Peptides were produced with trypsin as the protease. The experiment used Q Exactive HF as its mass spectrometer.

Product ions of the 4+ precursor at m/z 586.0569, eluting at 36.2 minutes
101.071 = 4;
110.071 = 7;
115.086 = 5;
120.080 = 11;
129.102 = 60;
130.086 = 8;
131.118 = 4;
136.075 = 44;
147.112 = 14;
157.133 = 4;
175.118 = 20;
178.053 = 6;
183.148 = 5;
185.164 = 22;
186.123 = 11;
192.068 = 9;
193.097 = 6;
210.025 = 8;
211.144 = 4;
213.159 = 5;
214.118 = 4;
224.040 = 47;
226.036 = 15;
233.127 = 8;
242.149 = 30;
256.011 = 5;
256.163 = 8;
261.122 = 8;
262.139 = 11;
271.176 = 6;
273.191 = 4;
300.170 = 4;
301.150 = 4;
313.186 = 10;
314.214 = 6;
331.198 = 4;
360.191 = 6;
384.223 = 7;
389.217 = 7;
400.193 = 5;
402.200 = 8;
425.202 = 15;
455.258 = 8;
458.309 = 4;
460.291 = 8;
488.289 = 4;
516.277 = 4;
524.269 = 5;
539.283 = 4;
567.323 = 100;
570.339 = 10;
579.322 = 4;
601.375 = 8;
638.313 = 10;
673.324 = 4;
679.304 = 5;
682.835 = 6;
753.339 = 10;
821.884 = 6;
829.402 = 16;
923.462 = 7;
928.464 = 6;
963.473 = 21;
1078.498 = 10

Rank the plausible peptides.
* LVKPYVGGYTGKDPLDNVYDK	near certain, 99%

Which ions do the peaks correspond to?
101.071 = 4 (?);
110.071 = 7 (?);
115.086 = 5 (?);
120.080 = 11 (?);
129.102 = 60 (y(1)-18);
130.086 = 8 (y(1)-17);
131.118 = 4 (?);
136.075 = 44 (Imm-Y);
147.112 = 14 (y(1));
157.133 = 4 (?);
175.118 = 20 (?);
178.053 = 6 (?);
183.148 = 5 (?);
185.164 = 22 (a(2));
186.123 = 11 (?);
192.068 = 9 (?);
193.097 = 6 (?);
210.025 = 8 (?);
211.144 = 4 (b(4)-17^2+);
213.159 = 5 (b(2));
214.118 = 4 (int. VGG);
224.040 = 47 (?);
226.036 = 15 (?);
233.127 = 8 (?);
242.149 = 30 (?);
256.011 = 5 (?);
256.163 = 8 (?);
261.122 = 8 (?);
262.139 = 11 (y(2));
271.176 = 6 (?);
273.191 = 4 (?);
300.170 = 4 (?);
301.150 = 4 (int. GKD);
313.186 = 10 (?);
314.214 = 6 (?);
331.198 = 4 (?);
360.191 = 6 (int. PYV);
384.223 = 7 (?);
389.217 = 7 (int. KPY);
400.193 = 5 (?);
402.200 = 8 (int. TGKD);
425.202 = 15 (y(3));
455.258 = 8 (?);
458.309 = 4 (?);
460.291 = 8 (?);
488.289 = 4 (?);
516.277 = 4 (?);
524.269 = 5 (y(4));
539.283 = 4 (int. PLDNV);
567.323 = 100 (?);
570.339 = 10 (?);
579.322 = 4 (?);
601.375 = 8 (b(5));
638.313 = 10 (y(5));
673.324 = 4 (?);
679.304 = 5 (?);
682.835 = 6 (y(12)^2+);
753.339 = 10 (y(6));
821.884 = 6 (?);
829.402 = 16 (?);
923.462 = 7 (?);
928.464 = 6 (?);
963.473 = 21 (y(8));
1078.498 = 10 (y(9))

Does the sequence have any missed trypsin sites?
n = 1; after K12.

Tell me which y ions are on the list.
y1, y2, y3, y4, y5, y6, y8, y9 and y12.

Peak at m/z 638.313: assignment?
m/z 638.313 is y(5): the last 5 residues (NVYDK), charge 1+.